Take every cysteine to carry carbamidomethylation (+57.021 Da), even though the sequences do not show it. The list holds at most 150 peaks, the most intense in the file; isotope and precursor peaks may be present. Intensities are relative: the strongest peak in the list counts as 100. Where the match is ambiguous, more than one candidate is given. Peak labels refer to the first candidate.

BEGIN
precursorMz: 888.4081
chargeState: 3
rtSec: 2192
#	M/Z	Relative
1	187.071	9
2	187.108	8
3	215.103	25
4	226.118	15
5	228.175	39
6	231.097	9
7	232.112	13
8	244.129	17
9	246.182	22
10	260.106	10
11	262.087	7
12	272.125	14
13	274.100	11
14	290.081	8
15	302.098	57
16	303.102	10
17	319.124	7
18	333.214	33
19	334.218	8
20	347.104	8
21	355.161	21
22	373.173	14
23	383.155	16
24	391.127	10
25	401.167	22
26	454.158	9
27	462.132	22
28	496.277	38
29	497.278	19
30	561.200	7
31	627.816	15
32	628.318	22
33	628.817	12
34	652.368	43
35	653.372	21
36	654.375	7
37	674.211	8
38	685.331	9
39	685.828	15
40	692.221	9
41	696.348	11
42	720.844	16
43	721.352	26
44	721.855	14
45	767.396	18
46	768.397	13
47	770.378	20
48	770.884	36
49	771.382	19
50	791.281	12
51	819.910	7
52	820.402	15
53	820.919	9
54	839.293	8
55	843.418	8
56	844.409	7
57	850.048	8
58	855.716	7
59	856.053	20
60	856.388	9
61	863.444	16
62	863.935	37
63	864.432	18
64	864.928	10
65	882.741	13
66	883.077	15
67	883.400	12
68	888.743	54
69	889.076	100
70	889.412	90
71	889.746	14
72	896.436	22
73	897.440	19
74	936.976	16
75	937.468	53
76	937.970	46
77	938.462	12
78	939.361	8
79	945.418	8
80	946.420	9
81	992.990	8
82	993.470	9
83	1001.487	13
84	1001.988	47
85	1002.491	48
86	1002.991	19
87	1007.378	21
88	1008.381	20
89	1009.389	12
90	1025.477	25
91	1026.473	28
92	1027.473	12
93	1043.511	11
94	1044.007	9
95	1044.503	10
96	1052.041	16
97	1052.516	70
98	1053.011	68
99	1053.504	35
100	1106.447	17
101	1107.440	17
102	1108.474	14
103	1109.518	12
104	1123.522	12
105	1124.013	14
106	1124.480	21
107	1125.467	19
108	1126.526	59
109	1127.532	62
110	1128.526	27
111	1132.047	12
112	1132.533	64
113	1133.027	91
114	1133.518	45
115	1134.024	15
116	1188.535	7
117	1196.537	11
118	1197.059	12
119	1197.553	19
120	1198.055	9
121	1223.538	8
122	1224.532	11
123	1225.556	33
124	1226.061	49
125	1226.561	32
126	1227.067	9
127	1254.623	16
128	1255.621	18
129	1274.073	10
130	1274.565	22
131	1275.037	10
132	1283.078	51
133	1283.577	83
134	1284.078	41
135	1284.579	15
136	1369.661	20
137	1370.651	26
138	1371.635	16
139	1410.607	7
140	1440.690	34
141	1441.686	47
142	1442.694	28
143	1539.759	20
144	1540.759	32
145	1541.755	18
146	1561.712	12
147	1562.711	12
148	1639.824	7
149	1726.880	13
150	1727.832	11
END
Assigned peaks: 1127.53 (y10 isotope), 1126.53 (y10), 302.10 (int. N[Deamidated]GE), 1441.69 (y13 isotope), 652.37 (y6), 496.28 (y4), 770.88 (y14^2+ isotope), 1440.69 (y13), 333.21 (y3), 1540.76 (y14 isotope), 1026.47 (y9 isotope), 1442.69 (y13 2nd isotope), 1128.53 (y10 2nd isotope), 721.35 (y13^2+ isotope), 1025.48 (y9), 215.10 (b2), 1274.57 (y23-17^2+ isotope), 246.18 (y2), 628.32 (y11^2+ isotope), 896.44 (y8), 462.13 (int. N[Deamidated]GEC), 401.17 (b4), 653.37 (y6 isotope), 1007.38 (b9-18), 770.38 (y14^2+), 1539.76 (y14), 1008.38 (b9-18 isotope), 1369.66 (y12), 771.38 (y14^2+ 2nd isotope), 497.28 (y4 isotope), 897.44 (y8 isotope), 1541.76 (y14 2nd isotope), 1255.62 (y11 isotope), 767.40 (y7), 244.13 (a3), 1106.45 (b10-18), 1254.62 (y11), 383.16 (b4-18), 720.84 (y13^2+), 936.98 (y17^2+), 627.82 (y11^2+), 883.08 (prec-17^3+ isotope), 685.83 (y12^2+ isotope), 373.17 (a4), 721.86 (y13^2+ 2nd isotope), 272.13 (b3), 882.74 (prec-17^3+), 1001.49 (y18^2+), 768.40 (y7 isotope), 1123.52 (y20-17^2+), 1027.47 (y9 2nd isotope), 628.82 (y11^2+ 2nd isotope), 791.28 (b7), 1009.39 (b9-18 2nd isotope), 1224.53 (b11 isotope), 1196.54 (y21^2+), 1274.07 (y23-17^2+), 303.10 (int. N[Deamidated]GE isotope), 391.13 (int. ECT), 685.33 (y12^2+), 334.22 (y3 isotope), 1223.54 (b11), 347.10 (int. GEC), 187.11 (a2), 819.91 (y15^2+), 561.20 (b5), 654.38 (y6 2nd isotope)
Interpretation: VN[Deamidated]GECTEFSVVADKTEEDGVYSVK
Confidence: 98%
Modified residues: deamidation on N2
Calculated monoisotopic mass: 2662.1956 Da
Intensity explained: 42%
Cleavages seen: 19 of 23

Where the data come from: The biological material was derived from Equus caballus. Recorded for this sample: material: seminal plasma. The protease here was trypsin. MS/MS on Q Exactive HF, fragmentation by HCD.